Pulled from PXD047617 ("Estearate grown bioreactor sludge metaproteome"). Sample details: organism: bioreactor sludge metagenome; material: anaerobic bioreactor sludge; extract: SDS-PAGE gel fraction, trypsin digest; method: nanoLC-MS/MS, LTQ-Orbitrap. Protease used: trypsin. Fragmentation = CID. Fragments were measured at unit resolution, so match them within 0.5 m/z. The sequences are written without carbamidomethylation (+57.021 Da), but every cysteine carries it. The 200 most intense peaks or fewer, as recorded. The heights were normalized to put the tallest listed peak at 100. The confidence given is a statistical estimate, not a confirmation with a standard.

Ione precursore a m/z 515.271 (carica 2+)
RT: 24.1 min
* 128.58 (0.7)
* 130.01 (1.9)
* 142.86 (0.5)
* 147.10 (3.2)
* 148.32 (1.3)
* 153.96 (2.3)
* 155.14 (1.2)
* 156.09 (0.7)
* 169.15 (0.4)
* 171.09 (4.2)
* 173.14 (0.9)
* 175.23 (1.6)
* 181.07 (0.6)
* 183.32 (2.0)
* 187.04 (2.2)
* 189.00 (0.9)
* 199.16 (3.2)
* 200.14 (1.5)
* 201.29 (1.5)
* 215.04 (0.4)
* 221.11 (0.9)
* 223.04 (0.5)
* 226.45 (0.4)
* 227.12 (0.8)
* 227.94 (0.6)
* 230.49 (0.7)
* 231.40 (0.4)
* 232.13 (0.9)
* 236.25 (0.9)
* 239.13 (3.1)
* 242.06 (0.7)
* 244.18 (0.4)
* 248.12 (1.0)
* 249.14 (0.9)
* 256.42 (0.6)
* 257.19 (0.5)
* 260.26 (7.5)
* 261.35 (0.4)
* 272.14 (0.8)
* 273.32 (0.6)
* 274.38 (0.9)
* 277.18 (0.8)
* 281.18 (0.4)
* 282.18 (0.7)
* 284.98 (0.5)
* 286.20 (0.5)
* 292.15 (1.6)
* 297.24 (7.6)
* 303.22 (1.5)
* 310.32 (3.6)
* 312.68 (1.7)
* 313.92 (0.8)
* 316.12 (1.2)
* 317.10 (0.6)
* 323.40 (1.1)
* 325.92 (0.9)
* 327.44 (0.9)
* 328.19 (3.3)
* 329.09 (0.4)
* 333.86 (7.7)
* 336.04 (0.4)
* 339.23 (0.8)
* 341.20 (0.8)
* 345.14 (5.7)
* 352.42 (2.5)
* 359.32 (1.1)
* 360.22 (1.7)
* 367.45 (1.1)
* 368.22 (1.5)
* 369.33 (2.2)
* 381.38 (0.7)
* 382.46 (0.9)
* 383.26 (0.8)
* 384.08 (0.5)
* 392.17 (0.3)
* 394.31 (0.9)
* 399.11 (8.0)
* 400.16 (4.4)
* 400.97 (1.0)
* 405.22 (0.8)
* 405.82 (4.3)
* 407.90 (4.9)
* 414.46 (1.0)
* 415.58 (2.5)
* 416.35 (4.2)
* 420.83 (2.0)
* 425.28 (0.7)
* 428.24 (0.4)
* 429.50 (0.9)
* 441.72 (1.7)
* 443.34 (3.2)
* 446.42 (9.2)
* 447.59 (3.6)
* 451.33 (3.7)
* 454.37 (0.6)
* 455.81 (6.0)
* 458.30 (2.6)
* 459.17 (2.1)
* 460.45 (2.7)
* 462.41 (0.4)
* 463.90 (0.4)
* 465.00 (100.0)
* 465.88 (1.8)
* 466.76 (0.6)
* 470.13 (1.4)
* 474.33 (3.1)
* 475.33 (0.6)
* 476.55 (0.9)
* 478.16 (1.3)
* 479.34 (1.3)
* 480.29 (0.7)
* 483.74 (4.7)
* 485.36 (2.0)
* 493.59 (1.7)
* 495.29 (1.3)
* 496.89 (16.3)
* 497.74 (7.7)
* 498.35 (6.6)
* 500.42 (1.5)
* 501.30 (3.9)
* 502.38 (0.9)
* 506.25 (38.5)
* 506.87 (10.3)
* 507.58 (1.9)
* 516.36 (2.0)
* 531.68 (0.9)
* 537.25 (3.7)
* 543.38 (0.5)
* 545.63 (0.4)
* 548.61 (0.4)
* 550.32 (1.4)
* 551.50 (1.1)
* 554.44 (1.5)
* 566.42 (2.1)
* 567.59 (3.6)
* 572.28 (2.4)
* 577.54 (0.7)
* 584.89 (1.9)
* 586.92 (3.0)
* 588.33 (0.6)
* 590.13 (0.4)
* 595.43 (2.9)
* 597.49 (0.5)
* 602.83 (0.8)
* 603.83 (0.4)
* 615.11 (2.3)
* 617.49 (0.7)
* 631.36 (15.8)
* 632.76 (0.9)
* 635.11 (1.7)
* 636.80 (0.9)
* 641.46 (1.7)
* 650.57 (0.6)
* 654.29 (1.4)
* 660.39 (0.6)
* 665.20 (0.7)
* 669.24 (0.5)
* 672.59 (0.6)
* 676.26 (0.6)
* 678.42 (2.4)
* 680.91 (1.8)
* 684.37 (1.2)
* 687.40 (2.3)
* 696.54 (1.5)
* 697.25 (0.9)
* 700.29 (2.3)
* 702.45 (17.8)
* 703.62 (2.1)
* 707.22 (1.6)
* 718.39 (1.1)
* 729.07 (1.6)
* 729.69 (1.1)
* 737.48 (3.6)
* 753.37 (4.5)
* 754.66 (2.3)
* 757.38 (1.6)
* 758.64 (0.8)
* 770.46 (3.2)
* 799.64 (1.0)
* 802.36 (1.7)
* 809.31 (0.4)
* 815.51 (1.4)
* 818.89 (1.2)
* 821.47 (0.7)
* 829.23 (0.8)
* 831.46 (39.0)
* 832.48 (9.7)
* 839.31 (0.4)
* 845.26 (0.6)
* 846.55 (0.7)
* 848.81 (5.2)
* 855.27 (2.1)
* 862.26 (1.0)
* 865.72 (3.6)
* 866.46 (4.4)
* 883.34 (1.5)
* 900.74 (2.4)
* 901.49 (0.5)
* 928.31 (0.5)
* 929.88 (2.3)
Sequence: TPEANAWLK [confident, 98%]
Modifications: none
Elemental formula: C47H72N12O14
Calculated mass: 1028.5291 Da
Share of listed intensity explained: 46%
Order not shown by the fragments: N5-A6
Fragment ions: y1 (147.10), a2 (171.09), b2 (199.16), y2 (260.26), b3 (328.19), y3 (446.42), y3+i (447.59), y8(2+) (465.00), precursor-18(2+) (506.25), y5 (631.36), y6 (702.45), y6+i (703.62), b7-17 (753.37), b7 (770.46), y7 (831.46), y7+i (832.48), b8-17 (866.46)